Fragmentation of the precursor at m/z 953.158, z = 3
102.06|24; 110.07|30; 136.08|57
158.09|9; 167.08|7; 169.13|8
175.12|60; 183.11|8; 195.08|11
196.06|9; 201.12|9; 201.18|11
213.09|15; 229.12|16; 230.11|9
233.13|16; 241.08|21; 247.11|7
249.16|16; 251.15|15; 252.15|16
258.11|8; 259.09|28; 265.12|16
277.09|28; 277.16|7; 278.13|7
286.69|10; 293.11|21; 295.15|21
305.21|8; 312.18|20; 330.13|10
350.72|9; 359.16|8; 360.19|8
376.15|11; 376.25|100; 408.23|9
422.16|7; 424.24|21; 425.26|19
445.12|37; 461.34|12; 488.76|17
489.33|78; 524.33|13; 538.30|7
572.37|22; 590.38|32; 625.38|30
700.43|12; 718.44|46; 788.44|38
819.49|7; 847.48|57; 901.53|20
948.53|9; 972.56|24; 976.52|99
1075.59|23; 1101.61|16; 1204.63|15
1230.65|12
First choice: [iTRAQ8plex]-ALTQEEVEM[Oxidation]LYEEALYTVLHR, probability 99%
Modifications: an iTRAQ 8-plex tag on the N-terminus and oxidation on M9; Matched intensity: 85%; Cleavages seen: 18 of 20; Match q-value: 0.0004; From protein: BAI1-associated protein 3 (Baiap3, A0ABK0LCH6); Protein positions: 93-113
Labelled peaks: 175.12 = y(1) +R, 312.18 = y(2) +H, 425.26 = y(3) +L, 524.33 = y(4) +V, 625.38 = y(5) +T, 788.44 = y(6) +Y, 901.53 = y(7) +L, 972.56 = y(8) +A, 1101.61 = y(9) +E, 1230.65 = y(10) +E, 376.25 = b(1) +[iTRAQ8plex]-A, 489.33 = b(2) +L, 590.38 = b(3) +T, 718.44 = b(4) +Q, 847.48 = b(5) +E, 976.52 = b(6) +E, 1075.59 = b(7) +V, 1204.63 = b(8) +E, 158.09 = y(1)-17, 295.15 = y(2)-17, 408.23 = y(3)-17, 572.37 = b(3)-18, 700.43 = b(4)-18, 461.34 = a(2), 819.49 = a(5), 948.53 = a(6), 183.11 = internal-TV-18, 201.12 = internal-TV, 229.12 = internal-EV, 230.11 = internal-TQ, 241.08 = internal-EE-18, 247.11 = internal-YT-18, 249.16 = internal-LY-28, 251.15 = internal-LH, 258.11 = internal-QE, 259.09 = internal-EE, 265.12 = internal-YT, 277.09 = internal-EM[Oxidation], 277.16 = internal-LY, 293.11 = internal-YE, 330.13 = internal-EEA, 359.16 = internal-TQE, 376.15 = internal-VEM[Oxidation], 422.16 = internal-YEE, 102.06 = Imm-E, 110.07 = Imm-H, 136.08 = Imm-Y, 305.21 = whole tag

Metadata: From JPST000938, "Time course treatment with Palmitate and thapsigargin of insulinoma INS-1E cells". Species sampled: Rattus rattus. Experimental condition: material: INS-1E insulinoma cells; strain: INS-1E. enzyme=trypsin. Setup: LTQ Orbitrap Velos, HCD.